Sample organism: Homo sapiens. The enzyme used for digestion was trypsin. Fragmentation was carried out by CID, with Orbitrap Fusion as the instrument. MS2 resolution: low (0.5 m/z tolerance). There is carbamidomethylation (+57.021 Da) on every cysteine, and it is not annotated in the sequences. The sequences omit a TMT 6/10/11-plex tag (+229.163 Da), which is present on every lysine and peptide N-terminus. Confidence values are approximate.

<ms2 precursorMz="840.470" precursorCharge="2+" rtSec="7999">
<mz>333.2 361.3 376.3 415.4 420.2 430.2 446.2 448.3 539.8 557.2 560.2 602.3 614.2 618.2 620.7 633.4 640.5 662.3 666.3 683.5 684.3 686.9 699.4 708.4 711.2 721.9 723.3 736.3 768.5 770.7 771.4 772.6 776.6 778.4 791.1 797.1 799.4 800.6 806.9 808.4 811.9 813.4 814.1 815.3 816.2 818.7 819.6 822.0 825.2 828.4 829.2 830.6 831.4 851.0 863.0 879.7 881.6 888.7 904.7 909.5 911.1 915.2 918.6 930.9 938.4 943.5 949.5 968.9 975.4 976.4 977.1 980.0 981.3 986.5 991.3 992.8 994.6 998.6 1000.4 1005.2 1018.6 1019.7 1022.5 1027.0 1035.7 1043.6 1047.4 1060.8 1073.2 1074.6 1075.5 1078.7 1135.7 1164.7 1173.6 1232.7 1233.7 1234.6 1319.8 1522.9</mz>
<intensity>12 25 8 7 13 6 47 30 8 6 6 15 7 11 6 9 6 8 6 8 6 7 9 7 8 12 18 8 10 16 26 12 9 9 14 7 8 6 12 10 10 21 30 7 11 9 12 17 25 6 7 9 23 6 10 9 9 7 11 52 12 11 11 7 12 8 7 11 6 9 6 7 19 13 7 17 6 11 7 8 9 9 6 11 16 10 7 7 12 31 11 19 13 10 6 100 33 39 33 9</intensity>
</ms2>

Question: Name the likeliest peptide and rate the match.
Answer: MSPGPPIPLDIASR, probability 99%

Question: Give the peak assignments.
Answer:
333.2: a1 or y3
361.3: b1
420.2: a2
430.2: b2-H2O
446.2: y4
448.3: b2
539.8: y10++
602.3: b4
699.4: b5
768.5: a6
771.4: y7
772.6: y7 M+1
778.4: b6-H2O
831.4: p-H2O++
909.5: b7
1078.7: y10
1135.7: y11
1232.7: y12
1233.7: y12 M+1
1234.6: b10
1319.8: y13

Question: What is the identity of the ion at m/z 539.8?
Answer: m/z: 539.8 | Ion: y10++ | Description: the last 10 residues (PPIPLDIASR), charge 2+